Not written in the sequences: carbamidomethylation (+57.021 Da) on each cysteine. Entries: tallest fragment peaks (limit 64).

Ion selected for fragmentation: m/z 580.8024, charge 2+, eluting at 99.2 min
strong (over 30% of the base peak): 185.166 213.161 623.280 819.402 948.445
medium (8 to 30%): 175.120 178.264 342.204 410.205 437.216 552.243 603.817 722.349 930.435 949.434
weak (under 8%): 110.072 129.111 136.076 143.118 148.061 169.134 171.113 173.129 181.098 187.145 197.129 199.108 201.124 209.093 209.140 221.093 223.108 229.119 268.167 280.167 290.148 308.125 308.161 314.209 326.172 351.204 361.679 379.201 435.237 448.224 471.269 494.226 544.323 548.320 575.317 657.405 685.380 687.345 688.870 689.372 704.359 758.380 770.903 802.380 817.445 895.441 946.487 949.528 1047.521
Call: LVEPVADFDR
Reliability: 99%
Mass error: +2.5 ppm
Explained intensity: 75%
Backbone bonds with an ion: 9 of 9
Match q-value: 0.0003
Organism: Rhizobium etli
Measured neutral mass: 1159.590 Da
Order not shown by the fragments: none
Assigned peaks: 143.118 is int. VA-CO, 169.134 is int. PV-CO, 171.113 is int. VA, 175.120 is y1+, 185.166 is a2+, 197.129 is int. PV, 201.124 is int. VE-CO, 213.161 is b2+, 229.119 is int. VE, 268.167 is int. PVA, 290.148 is y2+, 308.161 is int. VEP-H2O, 314.209 is a3+, 326.172 is int. VEP, 342.204 is b3+, 361.679 is y6++, 410.205 is y7++, 437.216 is y3+, 552.243 is y4+, 623.280 is y5+, 722.349 is y6+, 802.380 is y7-NH3+, 819.402 is y7+, 930.435 is y8-H2O+, 948.445 is y8+, 1047.521 is y9+

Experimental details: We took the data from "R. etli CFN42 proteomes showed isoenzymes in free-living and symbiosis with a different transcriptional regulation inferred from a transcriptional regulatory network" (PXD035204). Species: Rhizobium etli CFN 42. Recorded for this sample: strain: CFN42; material: bacteroids from root nodules; setting: symbiosis with Phaseolus vulgaris; time: 18 days post-inoculation. The proteins were cleaved with trypsin. Instrument and fragmentation method: LTQ, HCD.